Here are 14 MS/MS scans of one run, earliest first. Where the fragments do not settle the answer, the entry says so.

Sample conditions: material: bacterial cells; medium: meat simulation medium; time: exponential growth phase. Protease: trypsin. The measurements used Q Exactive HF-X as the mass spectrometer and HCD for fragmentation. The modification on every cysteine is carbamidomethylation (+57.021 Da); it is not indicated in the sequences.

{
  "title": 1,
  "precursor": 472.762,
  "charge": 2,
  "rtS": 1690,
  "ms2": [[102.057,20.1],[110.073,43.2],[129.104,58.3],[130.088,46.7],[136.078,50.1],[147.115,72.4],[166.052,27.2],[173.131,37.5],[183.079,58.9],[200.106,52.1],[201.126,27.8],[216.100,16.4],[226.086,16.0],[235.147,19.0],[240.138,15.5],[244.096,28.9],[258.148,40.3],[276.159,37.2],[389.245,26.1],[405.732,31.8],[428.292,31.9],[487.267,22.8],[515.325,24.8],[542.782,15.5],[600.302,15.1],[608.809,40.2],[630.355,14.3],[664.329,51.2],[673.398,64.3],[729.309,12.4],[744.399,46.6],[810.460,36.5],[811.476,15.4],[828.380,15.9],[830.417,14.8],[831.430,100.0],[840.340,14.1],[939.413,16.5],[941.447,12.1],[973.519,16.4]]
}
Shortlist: {"ISNDSPIAK": "99%"}
Ions assigned: 129.104 y1-H2O | 130.088 y1-NH3 | 147.115 y1 | 173.131 a2 | 201.126 b2 | 428.292 y4 | 515.325 y5 | 630.355 y6 | 744.399 y7 | 831.430 y8

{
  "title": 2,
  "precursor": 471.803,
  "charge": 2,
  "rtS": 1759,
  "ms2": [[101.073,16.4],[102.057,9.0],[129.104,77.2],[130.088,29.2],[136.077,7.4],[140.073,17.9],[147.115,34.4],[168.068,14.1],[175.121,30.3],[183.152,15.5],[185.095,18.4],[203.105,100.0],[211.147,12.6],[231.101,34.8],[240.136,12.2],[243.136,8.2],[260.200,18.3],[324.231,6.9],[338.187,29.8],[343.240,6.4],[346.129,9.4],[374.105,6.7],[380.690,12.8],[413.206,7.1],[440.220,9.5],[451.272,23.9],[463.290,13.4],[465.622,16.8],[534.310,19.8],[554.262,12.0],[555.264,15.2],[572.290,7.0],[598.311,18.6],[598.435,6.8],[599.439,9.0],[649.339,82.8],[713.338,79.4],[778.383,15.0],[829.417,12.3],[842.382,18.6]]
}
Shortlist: {"RTVVALQR": "60%"}
Ions assigned: 175.121 y1 | 463.290 parent-NH3^2

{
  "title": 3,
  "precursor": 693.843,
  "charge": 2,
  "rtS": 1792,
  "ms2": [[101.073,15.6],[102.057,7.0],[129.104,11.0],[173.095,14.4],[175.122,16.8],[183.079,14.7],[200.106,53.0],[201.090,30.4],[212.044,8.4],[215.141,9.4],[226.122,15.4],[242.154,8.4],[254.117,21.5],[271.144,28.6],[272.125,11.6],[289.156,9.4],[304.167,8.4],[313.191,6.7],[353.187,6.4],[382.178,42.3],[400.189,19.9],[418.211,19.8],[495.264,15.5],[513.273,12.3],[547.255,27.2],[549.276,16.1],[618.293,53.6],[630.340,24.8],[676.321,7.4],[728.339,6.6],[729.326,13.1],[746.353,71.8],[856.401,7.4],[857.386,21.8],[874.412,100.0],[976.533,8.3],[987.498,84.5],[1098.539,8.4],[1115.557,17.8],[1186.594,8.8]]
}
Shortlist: {"EAAQLQQAENER": "99%"}
Ions assigned: 101.073 imm(Q) | 102.057 a1 | 173.095 a2 | 175.122 y1 | 183.079 b2-H2O | 200.106 int. AQ | 201.090 b2 | 242.154 int. QL | 254.117 b3-H2O | 271.144 int. AAQ | 272.125 b3 | 304.167 y2 | 313.191 int. AQL | 382.178 b4-H2O | 400.189 b4 | 418.211 y3 | 495.264 b5-H2O | 513.273 b5 | 547.255 y4 | 549.276 y9-H2O^2 | 618.293 y5 | 728.339 y6-H2O | 729.326 y6-NH3 | 746.353 y6 | 856.401 y7-H2O | 857.386 y7-NH3 | 874.412 y7 | 987.498 y8 | 1098.539 y9-NH3 | 1115.557 y9 | 1186.594 y10

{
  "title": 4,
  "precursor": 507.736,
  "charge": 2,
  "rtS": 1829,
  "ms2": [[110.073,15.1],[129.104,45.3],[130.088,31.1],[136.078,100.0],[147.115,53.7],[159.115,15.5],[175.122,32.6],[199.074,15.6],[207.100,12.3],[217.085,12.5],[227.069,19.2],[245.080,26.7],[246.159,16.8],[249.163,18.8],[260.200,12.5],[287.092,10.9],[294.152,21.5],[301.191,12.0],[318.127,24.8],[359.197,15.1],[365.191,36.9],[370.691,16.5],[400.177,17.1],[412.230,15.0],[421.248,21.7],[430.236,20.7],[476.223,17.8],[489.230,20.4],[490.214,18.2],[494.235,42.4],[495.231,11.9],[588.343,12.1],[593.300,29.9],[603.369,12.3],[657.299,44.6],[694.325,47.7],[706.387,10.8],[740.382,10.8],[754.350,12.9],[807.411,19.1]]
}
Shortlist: {"EDLYEAM[+15.9949]K": "99%"}
Ions assigned: 129.104 y1-H2O | 130.088 y1-NH3 | 136.078 imm(Y) | 147.115 y1 | 217.085 a2 | 227.069 b2-H2O | 245.080 b2 | 294.152 y2 | 301.191 y3-CH4SO | 365.191 y3 | 430.236 y4-CH4SO | 476.223 y4-H2O | 494.235 y4 | 593.300 y5-CH4SO | 657.299 y5 | 706.387 y6-CH4SO

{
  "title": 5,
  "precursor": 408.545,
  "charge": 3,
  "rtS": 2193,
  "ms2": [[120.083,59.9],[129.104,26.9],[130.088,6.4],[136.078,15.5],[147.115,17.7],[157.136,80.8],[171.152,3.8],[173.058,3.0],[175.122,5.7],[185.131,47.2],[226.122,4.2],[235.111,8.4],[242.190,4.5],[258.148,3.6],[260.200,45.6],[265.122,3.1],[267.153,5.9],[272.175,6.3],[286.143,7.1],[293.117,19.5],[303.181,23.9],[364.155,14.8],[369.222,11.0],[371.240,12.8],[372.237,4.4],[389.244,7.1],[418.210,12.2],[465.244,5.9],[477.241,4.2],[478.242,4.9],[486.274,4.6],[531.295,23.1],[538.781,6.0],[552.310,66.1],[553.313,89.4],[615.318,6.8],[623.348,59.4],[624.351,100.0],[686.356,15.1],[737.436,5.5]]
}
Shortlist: {"FFDKAEDVPR": "99%"}
Ions assigned: 120.083 imm(F) | 175.122 y1 | 267.153 a2 | 272.175 y2 | 465.244 y8^2 | 486.274 y4 | 538.781 y9^2 | 615.318 y5 | 686.356 y6

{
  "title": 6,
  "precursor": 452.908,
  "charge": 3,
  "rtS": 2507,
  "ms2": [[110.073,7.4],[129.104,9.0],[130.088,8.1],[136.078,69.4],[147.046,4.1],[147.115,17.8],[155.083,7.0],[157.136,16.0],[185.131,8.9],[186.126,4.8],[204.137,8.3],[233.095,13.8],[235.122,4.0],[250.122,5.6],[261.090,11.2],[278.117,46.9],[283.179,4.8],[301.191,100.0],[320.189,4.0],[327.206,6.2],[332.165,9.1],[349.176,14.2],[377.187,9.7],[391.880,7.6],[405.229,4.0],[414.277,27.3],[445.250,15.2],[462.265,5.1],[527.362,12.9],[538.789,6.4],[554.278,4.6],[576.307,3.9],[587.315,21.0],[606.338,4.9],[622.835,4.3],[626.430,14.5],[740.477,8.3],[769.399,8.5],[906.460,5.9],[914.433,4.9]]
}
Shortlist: {"APHFTLNNLSDK": "90%"}
Ions assigned: 110.073 imm(H) | 130.088 y1-NH3 | 147.115 y1 | 349.176 y3 | 554.278 b5 | 576.307 y5

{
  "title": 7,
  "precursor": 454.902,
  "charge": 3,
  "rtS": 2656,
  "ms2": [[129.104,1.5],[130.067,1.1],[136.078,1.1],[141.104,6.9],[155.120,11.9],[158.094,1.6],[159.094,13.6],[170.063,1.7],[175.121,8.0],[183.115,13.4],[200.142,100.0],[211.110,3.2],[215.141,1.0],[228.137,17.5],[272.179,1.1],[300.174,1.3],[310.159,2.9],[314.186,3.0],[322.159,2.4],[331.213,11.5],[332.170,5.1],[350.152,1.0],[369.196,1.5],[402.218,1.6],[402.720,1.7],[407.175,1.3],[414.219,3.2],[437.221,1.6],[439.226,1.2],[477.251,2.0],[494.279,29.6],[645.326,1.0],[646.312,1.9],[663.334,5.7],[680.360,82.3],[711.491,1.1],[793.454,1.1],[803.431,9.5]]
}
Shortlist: {"M[+15.9949]HGLENLLYEK": "60%"}
Ions assigned: 130.067 y2-NH3^2 | 136.078 imm(Y) | 211.110 y3-H2O^2 | 439.226 y3

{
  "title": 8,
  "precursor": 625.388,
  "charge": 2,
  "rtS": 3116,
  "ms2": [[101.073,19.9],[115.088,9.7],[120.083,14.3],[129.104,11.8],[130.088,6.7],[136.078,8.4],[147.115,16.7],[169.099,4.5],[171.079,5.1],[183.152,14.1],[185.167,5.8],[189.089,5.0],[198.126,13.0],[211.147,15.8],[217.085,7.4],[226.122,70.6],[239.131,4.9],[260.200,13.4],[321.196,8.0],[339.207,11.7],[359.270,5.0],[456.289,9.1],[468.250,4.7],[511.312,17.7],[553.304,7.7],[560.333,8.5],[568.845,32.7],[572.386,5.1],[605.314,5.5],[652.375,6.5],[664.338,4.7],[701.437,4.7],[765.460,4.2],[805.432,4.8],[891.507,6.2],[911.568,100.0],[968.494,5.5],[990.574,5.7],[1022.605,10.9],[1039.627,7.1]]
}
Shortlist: {"IPQPLENVVLK": "99%"}
Ions assigned: 101.073 imm(Q) | 129.104 y1-H2O | 130.088 y1-NH3 | 147.115 y1 | 183.152 a2 | 198.126 int. PQ-CO | 211.147 b2 | 226.122 int. PQ | 260.200 y2 | 321.196 b3-H2O | 339.207 b3 | 359.270 y3 | 456.289 y8^2 | 511.312 y9-H2O^2 | 553.304 int. PLENV | 560.333 y10-NH3^2 | 568.845 y10^2 | 572.386 y5 | 652.375 int. PLENVV | 891.507 b8 | 911.568 y8 | 990.574 b9 | 1022.605 y9-NH3 | 1039.627 y9
Looks chimeric with: TDNQGLFEYSLHSFSK, 3+, precursor 624.97. Ions: 217.085 b2 | 468.250 y4 | 605.314 y5 | 805.432 y7 | 968.494 y8

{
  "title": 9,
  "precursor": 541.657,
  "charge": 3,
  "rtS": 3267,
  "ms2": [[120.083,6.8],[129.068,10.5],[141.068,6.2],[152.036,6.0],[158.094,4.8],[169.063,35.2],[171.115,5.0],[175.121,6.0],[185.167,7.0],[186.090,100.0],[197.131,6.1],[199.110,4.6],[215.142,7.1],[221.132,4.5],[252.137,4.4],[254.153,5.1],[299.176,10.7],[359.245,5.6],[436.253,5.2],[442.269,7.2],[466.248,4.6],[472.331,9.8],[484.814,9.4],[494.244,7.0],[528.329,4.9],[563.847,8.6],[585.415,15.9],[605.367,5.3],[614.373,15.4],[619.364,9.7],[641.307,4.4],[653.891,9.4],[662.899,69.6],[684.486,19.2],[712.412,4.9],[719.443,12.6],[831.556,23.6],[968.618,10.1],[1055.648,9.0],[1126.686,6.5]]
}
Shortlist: {"GQLPTASHFVIILAR": "99%"}
Ions assigned: 120.083 imm(F) | 158.094 a2 | 169.063 b2-NH3 | 171.115 int. PT-CO | 175.121 y1 | 186.090 b2 | 199.110 int. PT | 299.176 b3 | 359.245 y3 | 442.269 y12^3 | 472.331 y4 | 484.814 y8^2 | 494.244 int. PTASH | 528.329 y9^2 | 563.847 y10^2 | 585.415 y5 | 605.367 y11-H2O^2 | 614.373 y11^2 | 653.891 y12-H2O^2 | 662.899 y12^2 | 684.486 y6 | 719.443 y13^2 | 831.556 y7 | 968.618 y8 | 1055.648 y9 | 1126.686 y10

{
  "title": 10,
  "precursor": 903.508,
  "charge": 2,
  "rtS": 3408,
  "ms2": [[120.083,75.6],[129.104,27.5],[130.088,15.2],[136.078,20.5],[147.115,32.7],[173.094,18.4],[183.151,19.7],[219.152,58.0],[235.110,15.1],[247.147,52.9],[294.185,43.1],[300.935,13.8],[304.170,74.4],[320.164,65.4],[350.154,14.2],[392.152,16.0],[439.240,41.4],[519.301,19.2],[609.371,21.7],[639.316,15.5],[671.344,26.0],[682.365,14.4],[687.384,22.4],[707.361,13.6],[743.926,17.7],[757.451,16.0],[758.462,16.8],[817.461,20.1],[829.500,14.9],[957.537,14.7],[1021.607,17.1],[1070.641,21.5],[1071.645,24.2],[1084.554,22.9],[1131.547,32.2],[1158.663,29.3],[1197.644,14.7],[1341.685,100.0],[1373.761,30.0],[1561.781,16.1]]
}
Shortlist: {"TAFISQHDIAITTLFK": "99%"}
Ions assigned: 120.083 imm(F) | 129.104 y1-H2O | 130.088 y1-NH3 | 147.115 y1 | 173.094 b2 | 294.185 y2 | 320.164 b3 | 609.371 y5 | 687.384 y12^2 | 743.926 y13^2 | 817.461 y14^2 | 1021.607 y9 | 1084.554 b10 | 1158.663 y10 | 1197.644 b11 | 1373.761 y12

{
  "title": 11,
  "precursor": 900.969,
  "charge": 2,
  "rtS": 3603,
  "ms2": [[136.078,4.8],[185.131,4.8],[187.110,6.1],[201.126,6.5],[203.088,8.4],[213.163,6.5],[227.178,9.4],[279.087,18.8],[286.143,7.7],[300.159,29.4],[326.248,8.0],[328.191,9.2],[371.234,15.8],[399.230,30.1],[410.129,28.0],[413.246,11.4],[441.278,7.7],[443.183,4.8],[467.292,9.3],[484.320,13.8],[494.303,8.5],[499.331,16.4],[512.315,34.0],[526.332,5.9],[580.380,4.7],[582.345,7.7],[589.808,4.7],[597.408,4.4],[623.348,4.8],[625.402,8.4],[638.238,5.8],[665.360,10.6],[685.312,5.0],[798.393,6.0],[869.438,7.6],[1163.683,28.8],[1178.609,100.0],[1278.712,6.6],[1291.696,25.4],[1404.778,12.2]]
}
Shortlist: {"MM[+15.9949]MIDPPEILDPAIAK": "55%", "M[+15.9949]MMIDPPEILDPAIAK": "35%"}
Same sequence; the site is what is uncertain.
Ions assigned (first sequence): 201.126 y2-NH3 | 279.087 b2 | 410.129 b3 | 499.331 y5 | 582.345 y11^2 | 638.238 b5 | 665.360 int. PPEILD | 1163.683 y11 | 1278.712 y12

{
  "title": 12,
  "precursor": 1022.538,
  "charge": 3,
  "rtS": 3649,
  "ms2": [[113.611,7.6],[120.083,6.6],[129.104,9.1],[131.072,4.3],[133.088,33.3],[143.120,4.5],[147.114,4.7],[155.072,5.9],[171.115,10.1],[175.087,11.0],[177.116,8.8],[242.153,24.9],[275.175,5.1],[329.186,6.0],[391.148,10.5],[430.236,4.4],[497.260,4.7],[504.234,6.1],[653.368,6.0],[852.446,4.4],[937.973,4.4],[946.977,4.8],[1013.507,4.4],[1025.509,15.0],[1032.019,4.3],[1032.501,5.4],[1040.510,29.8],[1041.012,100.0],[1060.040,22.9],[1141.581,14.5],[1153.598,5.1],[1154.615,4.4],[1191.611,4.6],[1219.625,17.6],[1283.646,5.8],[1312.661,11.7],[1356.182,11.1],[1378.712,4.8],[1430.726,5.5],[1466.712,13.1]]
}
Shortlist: {"GLALSWGVYPQVAEKPVSTDDMFNLATR": "90%"}
Ions assigned: 120.083 imm(F) | 143.120 a2 | 171.115 b2 | 242.153 b3 | 329.186 int. AEK | 653.368 int. PQVAEK | 852.446 y7 | 1060.040 y19^2 | 1141.581 y20^2 | 1154.615 b11-H2O | 1219.625 y22^2 | 1312.661 y23^2 | 1356.182 y24^2 | 1466.712 y13

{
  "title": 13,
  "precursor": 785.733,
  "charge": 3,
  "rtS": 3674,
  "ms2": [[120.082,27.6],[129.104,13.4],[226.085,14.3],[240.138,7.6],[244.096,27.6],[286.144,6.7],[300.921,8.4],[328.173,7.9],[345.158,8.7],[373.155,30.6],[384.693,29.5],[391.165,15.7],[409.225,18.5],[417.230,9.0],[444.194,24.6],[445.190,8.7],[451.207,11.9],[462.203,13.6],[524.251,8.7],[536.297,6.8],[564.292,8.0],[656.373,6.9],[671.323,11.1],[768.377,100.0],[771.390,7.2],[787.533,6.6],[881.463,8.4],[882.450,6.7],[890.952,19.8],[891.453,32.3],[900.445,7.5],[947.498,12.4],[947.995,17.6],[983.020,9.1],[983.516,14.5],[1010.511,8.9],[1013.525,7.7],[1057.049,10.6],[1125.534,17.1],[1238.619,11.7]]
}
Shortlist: {"ENFAIGEVEKIDEIPFDFSR": "99%"}
Ions assigned: 120.082 imm(F) | 226.085 b2-H2O | 244.096 b2 | 286.144 int. GEV | 373.155 b3-H2O | 384.693 y6^2 | 391.165 b3 | 409.225 y3 | 444.194 b4-H2O | 462.203 b4 | 524.251 y4 | 671.323 y5 | 768.377 y6 | 881.463 y7 | 890.952 y15^2 | 891.453 y15^2+i | 947.498 y16^2 | 947.995 y16^2+i | 983.020 y17^2 | 983.516 y17^2+i | 1010.511 y8 | 1125.534 y9 | 1238.619 y10

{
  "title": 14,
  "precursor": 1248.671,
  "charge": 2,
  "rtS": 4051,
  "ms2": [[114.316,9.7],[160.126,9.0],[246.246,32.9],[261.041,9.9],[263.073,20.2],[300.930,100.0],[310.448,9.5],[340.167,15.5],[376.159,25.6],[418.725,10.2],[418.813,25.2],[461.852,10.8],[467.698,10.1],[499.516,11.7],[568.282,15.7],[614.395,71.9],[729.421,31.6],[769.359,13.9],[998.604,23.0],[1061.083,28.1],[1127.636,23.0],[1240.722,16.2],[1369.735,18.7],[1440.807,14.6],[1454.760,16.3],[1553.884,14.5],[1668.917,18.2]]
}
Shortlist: {"M[+15.9949]DLPNQLDLAELEGLVDPASIVK": "99%"}
Ions assigned: 263.073 b2 | 340.167 int. PNQ | 376.159 b3 | 614.395 y6 | 729.421 y7 | 998.604 y10 | 1061.083 y20^2 | 1127.636 y11 | 1240.722 y12 | 1369.735 y13 | 1440.807 y14 | 1553.884 y15 | 1668.917 y16